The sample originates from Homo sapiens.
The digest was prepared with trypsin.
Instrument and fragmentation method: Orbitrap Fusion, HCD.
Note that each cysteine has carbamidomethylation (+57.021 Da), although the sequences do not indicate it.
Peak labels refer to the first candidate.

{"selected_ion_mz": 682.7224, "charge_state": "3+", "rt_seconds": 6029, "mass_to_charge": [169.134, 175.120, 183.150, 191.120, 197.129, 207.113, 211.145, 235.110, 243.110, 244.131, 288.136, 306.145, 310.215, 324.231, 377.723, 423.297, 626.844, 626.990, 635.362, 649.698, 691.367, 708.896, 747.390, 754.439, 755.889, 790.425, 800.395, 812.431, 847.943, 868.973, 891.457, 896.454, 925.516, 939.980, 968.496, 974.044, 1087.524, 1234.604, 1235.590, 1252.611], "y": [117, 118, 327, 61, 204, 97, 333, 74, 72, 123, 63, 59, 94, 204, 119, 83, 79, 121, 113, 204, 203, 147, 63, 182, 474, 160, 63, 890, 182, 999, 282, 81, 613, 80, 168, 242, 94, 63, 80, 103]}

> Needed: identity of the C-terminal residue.
Arginine, R.

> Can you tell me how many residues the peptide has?
17 residues long.

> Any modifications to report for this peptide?
No modification to report.

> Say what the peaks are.
175.120 [y1 +R], 754.439 [y5], 377.723 [y5++], 626.844 [y10++], 691.367 [y11++ +E], 755.889 [y12++ +E], 812.431 [y13++ +L], 868.973 [y14++ +L], 925.516 [y15++ +L], 974.044 [y16++ +P], 649.698 [y16+++], 197.129 [b2 +VP], 310.215 [b3 +L], 423.297 [b4 +L], 169.134 [a2], 183.150 [int(PL-CO)], 211.145 [int(PL)], 324.231 [int(PLL)]

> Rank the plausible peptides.
VPLLLEEQGVVDYFLRR
Confidence in the match: 99%